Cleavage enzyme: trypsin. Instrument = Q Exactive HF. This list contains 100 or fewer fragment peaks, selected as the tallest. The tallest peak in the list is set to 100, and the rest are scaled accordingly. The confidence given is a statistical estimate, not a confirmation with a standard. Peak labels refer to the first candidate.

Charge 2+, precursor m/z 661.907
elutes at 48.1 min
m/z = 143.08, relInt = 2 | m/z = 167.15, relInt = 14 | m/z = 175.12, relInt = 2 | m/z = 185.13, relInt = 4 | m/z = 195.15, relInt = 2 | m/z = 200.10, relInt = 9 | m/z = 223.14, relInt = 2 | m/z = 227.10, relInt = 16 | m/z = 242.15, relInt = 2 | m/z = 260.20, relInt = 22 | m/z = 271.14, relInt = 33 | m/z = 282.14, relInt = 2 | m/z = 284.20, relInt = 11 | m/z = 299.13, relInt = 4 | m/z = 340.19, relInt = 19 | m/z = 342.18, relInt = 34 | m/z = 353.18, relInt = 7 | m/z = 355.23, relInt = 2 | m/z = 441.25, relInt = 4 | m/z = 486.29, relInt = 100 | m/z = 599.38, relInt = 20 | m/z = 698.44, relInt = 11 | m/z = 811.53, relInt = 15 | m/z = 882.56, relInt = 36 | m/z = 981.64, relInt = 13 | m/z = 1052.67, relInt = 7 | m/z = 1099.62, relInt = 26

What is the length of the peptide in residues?
Peptide length = 13 residues.

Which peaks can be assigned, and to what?
260.20: y2; 486.29: y4; 599.38: y5; 698.44: y6; 811.53: y7; 882.56: y8; 981.64: y9; 1052.67: y10; 143.08: b2; 271.14: b3; 342.18: b4; 441.25: b5; 185.13: internal-AL; 200.10: internal-AQ; 227.10: internal-PE; 242.15: internal-AVA; 284.20: internal-VAL; 340.19: internal-LPE; 355.23: internal-AVAL

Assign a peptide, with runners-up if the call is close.
AAQAVALVLPELK
Confidence: 99%

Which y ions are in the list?
y2, y4, y5, y6, y7, y8, y9 and y10.

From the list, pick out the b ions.
b2, b3, b4 and b5.

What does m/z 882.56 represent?
m/z 882.56 is due to y8, that is, the last 8 residues (ALVLPELK), charge 1+.

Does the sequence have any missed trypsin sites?
None present.